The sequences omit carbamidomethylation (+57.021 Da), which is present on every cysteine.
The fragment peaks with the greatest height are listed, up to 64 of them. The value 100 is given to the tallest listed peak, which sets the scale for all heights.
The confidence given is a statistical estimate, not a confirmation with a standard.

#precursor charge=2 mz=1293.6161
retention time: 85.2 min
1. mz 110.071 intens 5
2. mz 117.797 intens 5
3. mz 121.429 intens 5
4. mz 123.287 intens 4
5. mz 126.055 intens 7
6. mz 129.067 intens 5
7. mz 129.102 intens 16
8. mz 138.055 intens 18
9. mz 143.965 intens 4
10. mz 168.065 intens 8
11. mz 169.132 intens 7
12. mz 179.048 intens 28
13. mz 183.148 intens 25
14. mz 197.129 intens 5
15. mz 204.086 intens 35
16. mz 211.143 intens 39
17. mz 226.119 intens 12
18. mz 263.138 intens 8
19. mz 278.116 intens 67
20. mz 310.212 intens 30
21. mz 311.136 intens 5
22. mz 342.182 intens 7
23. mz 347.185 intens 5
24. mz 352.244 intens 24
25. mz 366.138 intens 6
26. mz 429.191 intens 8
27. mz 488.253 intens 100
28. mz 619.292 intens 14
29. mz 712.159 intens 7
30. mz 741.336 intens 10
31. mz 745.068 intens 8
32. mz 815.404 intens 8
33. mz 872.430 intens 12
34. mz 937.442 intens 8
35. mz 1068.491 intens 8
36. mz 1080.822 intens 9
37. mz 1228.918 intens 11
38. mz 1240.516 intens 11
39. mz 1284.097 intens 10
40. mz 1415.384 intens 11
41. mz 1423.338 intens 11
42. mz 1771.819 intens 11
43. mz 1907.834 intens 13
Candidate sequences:
* VDVDPQSPVMQEEIFGPVMPIVC, 90%
Formula: C114H180N26O36S3
Calculated mass: 2585.2216 Da
Explained intensity: 62%
Bonds covered: 10 of 22
Protein match: Aldehyde dehydrogenase, dimeric NADP-preferring (Aldh3a1, P47739)
Protein's organism: Mus musculus
Residues the ladder does not order: V1-D4, P5-S7, P8-V9, Q11-F15, P17-V18, P20-I21
Assignments: y1 at 179.048 | y2 at 278.116 | y4 at 488.253 | y5 at 619.292 | y7 at 815.404 | y8 at 872.430 | b4 at 429.191 | b7 at 741.336 | b9 at 937.442 | b10 at 1068.491 | b16 at 1771.819 | int PV-CO at 169.132 | int PI-CO at 183.148 | int PV at 197.129 | int PI at 211.143 | int PQ at 226.119 | int PIV at 310.212 | int MPI at 342.182

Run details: The sample was prepared from Mus musculus. Sample conditions: extract: 80% acetonitrile supernatant, HLB solid phase extraction, reduced and alkylated peptides. A protease was not used on the sample before the peptides were measured. The mass spectrometer was Q Exactive.